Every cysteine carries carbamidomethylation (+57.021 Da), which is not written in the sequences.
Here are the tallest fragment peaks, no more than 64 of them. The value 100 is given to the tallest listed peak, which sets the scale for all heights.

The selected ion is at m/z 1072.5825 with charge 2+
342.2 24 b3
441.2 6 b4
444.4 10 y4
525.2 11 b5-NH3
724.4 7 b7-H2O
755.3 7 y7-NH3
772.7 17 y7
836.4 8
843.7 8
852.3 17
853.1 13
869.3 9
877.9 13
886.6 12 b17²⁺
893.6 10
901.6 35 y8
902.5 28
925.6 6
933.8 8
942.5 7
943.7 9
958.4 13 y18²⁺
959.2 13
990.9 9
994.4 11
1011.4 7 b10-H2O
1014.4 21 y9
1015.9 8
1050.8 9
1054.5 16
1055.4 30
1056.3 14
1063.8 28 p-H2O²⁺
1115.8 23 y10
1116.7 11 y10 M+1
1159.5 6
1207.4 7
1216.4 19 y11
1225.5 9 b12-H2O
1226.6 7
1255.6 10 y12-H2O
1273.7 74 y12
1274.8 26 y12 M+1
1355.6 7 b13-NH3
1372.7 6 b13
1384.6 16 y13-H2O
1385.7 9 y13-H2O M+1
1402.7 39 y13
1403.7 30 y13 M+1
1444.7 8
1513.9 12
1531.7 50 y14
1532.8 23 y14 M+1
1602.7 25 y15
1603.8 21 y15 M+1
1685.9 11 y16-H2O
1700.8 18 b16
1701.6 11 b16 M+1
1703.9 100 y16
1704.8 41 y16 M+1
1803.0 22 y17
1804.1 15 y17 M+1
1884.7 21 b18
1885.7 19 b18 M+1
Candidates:
1) NNLVTAEEGTTLEKAEAILK	near certain
Modifications: none
Theoretical neutral mass: 2143.1372 Da
Bonds covered: 15 of 19
Taxon: Acetobacterium wieringae
Neutral mass: 2143.150 Da

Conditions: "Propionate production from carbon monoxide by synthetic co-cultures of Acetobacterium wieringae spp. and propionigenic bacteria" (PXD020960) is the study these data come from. Species in the dataset: Acetobacterium wieringae and Anaerotignum neopropionicum DSM 3847. The study asks how a synthetic co-culture of the carboxydotrophic acetogen Acetobacterium wieringae strain JM and the propionigenic Anaerotignum neopropionicum converts carbon monoxide into propionate. Co-cultures grown on CO with acetate were sampled for proteomics at the acetogenic phase (day 4) and at later propionigenic phases (days 11 and 15); gel lanes were cut into slices and measured separately. Experimental condition: strain: Acetobacterium wieringae strain JM + Anaerotignum neopropionicum DSM 3847; material: cell pellet; treatment: carbon monoxide with 20 mM acetate; medium: basal medium with 1 mM formate, 0.1 g/L yeast extract, 20 mM acetate, CO/N2/CO2 (50:30:20) headspace; time: day 4; extract: SDS lysate, in-gel trypsin digest; fraction: gel slice 2. Peptides were produced with trypsin as the protease. Note that the data were acquired on LTQ Orbitrap with CID fragmentation. Low-resolution MS/MS; allow 0.5 m/z on fragment masses.